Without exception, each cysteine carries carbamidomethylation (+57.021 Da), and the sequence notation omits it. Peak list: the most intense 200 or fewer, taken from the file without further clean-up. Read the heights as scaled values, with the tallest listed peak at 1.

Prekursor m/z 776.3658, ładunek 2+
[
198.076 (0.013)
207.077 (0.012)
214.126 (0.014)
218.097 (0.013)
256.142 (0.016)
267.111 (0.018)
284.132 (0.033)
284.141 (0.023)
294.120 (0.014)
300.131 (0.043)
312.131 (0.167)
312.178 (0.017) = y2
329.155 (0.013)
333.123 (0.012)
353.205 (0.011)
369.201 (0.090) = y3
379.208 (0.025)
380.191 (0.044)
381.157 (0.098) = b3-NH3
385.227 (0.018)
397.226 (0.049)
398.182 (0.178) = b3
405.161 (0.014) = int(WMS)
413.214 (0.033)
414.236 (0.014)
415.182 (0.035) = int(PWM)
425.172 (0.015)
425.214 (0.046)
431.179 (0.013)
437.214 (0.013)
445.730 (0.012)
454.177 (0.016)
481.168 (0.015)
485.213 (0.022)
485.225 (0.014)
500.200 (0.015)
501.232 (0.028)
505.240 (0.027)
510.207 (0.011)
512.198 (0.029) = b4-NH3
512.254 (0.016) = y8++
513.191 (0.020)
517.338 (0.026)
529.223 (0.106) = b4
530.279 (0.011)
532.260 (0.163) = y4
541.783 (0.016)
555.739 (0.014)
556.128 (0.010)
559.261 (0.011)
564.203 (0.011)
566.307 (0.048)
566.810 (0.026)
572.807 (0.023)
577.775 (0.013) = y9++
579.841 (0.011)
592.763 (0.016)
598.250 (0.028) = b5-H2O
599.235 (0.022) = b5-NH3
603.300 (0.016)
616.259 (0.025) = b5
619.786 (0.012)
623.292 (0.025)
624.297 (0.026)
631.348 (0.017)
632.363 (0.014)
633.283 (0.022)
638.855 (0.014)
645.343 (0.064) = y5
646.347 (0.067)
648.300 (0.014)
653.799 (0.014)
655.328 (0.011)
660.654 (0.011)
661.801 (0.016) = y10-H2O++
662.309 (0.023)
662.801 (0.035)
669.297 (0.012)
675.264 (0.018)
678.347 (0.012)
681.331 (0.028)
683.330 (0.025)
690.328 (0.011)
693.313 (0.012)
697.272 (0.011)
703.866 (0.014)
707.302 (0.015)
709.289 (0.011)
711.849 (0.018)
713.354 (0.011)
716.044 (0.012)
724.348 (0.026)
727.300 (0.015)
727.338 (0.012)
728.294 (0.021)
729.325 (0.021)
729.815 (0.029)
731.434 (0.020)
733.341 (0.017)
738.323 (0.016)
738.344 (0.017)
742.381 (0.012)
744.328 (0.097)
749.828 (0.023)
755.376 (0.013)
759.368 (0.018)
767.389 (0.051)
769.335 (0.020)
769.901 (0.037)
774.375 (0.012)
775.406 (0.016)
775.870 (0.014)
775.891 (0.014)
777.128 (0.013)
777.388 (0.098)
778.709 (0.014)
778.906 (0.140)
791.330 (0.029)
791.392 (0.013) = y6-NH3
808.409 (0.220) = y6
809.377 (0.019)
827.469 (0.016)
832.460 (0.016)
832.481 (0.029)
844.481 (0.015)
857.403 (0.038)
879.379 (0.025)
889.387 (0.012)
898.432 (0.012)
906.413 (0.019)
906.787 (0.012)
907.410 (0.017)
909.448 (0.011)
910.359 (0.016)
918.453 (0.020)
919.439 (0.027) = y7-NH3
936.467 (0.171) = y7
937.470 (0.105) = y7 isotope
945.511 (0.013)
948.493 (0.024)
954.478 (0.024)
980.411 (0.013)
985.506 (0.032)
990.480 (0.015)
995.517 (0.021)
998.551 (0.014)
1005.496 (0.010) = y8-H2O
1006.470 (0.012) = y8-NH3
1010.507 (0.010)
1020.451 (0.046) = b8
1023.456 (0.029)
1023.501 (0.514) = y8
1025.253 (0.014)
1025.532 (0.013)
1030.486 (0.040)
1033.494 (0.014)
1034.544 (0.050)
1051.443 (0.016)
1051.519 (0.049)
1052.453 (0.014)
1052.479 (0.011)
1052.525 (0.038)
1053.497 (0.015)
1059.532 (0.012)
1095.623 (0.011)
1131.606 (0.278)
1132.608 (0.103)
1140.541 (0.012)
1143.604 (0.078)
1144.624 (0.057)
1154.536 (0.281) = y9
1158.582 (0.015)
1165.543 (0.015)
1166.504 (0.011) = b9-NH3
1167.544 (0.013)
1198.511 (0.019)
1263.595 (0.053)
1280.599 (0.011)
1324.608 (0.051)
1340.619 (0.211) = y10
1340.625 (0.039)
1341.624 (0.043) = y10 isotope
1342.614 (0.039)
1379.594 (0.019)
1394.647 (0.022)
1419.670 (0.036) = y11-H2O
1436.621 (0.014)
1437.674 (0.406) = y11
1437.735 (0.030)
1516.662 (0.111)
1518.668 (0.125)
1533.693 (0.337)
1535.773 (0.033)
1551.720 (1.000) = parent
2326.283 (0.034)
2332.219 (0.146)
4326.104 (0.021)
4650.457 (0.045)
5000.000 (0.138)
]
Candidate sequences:
- NPWMSQYIYGHR [99%]
Modified residues: none
Formula: C71H98N20O18S
Calculated monoisotopic mass: 1550.7089 Da
Share of listed intensity explained: 44%
Backbone bonds with an ion: 10 of 11
Neutral mass: 1550.717 Da

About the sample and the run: The sample derives from Adineta vaga. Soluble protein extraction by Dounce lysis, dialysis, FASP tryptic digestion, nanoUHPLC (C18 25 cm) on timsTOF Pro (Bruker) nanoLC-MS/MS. The sample: material: whole animal soluble protein extract. The protease used was trypsin. Tandem mass spectra were obtained on timsTOF Pro.